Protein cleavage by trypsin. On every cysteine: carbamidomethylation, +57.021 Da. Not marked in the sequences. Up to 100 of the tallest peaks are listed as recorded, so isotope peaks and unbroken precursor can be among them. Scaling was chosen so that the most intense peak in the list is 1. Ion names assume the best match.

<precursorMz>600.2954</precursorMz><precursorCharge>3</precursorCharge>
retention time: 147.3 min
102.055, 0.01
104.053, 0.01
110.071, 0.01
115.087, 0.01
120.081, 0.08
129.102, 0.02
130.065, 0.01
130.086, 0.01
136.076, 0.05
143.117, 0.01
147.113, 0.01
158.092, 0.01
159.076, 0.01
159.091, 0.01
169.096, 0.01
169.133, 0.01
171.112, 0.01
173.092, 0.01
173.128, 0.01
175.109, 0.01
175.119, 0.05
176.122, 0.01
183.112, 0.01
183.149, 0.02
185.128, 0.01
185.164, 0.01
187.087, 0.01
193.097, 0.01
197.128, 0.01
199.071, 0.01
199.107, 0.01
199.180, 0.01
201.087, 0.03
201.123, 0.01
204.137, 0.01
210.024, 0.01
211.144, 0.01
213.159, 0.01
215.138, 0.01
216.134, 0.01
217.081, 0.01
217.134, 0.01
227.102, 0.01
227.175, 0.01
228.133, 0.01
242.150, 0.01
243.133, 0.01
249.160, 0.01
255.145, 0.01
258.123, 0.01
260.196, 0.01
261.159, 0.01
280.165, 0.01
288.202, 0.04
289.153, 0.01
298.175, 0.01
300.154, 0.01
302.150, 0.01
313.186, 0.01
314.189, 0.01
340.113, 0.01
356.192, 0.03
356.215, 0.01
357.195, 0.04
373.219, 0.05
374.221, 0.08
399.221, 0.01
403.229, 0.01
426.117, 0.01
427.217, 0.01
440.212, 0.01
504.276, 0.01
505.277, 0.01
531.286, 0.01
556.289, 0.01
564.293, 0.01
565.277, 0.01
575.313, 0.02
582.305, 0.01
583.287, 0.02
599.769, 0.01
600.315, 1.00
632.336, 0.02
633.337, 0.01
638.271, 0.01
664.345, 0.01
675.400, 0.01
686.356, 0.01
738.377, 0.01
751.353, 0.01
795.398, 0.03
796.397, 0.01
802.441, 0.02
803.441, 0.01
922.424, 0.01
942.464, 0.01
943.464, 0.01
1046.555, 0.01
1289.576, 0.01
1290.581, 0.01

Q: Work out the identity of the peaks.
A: 175.12 -> y1+, 288.20 -> y2+, 403.23 -> y3+, 504.28 -> y4+, 575.31 -> y5+, 738.38 -> y6+, 795.40 -> y7+, 942.46 -> y8+, 1289.58 -> y11+, 201.09 -> b2+, 300.15 -> b3+, 158.09 -> y1-NH3+, 173.09 -> a2+, 280.17 -> internal PLS-H2O, 298.18 -> internal PLS, 427.22 -> internal PLSE, 102.06 -> Imm-E, 104.05 -> Imm-M, 120.08 -> Imm-F, 136.08 -> Imm-Y, 176.12 -> y1+ M+1, 505.28 -> y4+ M+1, 796.40 -> y7+ M+1, 943.46 -> y8+ M+1, 1290.58 -> y11+ M+1

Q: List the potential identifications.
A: AEVPLSEMFGYATDLR (0.99)

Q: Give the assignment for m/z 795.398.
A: Peak at m/z 795.398, assigned y7+: the last 7 residues (GYATDLR), charge 1+.